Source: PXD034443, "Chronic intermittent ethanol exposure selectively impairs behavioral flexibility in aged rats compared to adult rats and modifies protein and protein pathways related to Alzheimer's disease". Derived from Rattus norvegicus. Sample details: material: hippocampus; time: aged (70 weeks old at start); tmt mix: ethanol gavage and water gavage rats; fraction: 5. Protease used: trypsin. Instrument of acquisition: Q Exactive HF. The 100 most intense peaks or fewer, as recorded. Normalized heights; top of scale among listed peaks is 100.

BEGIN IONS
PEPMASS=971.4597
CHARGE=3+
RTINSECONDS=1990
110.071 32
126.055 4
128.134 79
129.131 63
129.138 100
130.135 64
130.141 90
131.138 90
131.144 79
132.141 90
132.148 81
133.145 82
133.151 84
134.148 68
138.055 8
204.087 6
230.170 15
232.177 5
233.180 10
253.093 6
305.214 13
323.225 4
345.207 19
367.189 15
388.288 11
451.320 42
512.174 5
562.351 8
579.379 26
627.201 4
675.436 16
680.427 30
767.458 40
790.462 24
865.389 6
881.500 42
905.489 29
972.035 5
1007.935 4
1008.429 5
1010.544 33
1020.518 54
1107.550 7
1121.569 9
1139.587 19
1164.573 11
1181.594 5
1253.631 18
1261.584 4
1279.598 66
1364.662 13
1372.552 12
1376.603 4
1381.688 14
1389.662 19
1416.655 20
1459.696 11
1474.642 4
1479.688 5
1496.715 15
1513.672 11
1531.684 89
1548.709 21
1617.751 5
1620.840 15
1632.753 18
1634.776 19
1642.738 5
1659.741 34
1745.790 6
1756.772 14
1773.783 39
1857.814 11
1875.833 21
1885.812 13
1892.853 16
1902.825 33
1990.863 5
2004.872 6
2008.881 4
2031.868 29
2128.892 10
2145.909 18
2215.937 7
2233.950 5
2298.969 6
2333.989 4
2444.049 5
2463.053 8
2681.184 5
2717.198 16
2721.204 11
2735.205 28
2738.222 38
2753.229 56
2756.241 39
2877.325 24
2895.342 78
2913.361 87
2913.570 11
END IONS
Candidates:
  (+42.01)-SLK(+304.21)DDDSGDHDQNEENSTQK(+304.21) - near certain
Molecular formula: C105[13C]14H188N30[15N]4O50
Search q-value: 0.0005
Organism: Rattus norvegicus
Neutral mass: 2911.357 Da
Order taken from the database: S1-K3
Fragment matches:
451.320	y1
579.379	y2
680.427	y3
767.458	y4
881.500	y5
1010.544	y6
1139.587	y7
1253.631	y8
1381.688	y9
1496.715	y10
1892.853	y14
675.436	b3
790.462	b4
905.489	b5
1020.518	b6
1107.550	b7
1164.573	b8
1279.598	b9
1416.655	b10
1531.684	b11
1659.741	b12
1773.783	b13
1902.825	b14
2031.868	b15
2145.909	b16
2333.989	b18
562.351	y2-17
1121.569	y7-18
1364.662	y9-17
1479.688	y10-17
1875.833	y14-17
1990.863	y15-17
1261.584	b9-18
1513.672	b11-18
1756.772	b13-17
1885.812	b14-17
2128.892	b16-17
2444.049	b19-18
1745.790	a13
253.093	internal-DH
110.071	imm. H
305.214	tag ion
128.134	reporter
129.131	reporter
129.138	reporter
130.135	reporter
130.141	reporter
131.138	reporter
131.144	reporter
132.141	reporter
132.148	reporter
133.145	reporter
133.151	reporter
134.148	reporter